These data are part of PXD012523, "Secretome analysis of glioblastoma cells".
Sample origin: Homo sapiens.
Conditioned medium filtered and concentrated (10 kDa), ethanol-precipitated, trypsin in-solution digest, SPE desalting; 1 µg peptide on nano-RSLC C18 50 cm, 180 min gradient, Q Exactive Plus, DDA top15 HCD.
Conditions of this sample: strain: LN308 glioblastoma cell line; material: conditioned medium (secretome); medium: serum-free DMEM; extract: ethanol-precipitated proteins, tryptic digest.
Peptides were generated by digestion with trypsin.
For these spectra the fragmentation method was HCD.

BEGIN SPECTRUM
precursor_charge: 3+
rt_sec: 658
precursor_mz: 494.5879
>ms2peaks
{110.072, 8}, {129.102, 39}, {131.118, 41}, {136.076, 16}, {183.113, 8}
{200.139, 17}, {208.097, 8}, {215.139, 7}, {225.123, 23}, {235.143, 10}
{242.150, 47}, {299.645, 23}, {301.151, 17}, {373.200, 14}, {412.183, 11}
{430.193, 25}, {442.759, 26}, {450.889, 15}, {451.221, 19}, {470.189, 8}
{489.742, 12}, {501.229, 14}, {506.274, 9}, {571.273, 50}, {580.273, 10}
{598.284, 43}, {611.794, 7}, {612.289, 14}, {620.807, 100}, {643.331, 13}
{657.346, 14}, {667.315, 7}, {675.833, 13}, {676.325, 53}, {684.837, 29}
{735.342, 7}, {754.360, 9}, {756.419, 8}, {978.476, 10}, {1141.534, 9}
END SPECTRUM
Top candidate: IQVYSRHPAEN[Ammonia-loss]GK
Reliability: 75%
Ions assigned:
  301.151 y3
  430.193 y4
  501.229 y5
  598.284 y6
  299.645 y6++
  735.342 y7
  978.476 y9
  489.742 y9++
  1141.534 y10
  571.273 y10++
  620.807 y11++
  684.837 y12++
  242.150 b2
  129.102 y1-H2O
  412.183 y4-H2O
  580.273 y6-H2O
  612.289 y11-NH3++
  675.833 y12-H2O++
  676.325 y12-NH3++
  225.123 b2-NH3
  506.274 int(VYSR)
  110.072 Imm-H
  136.076 Imm-Y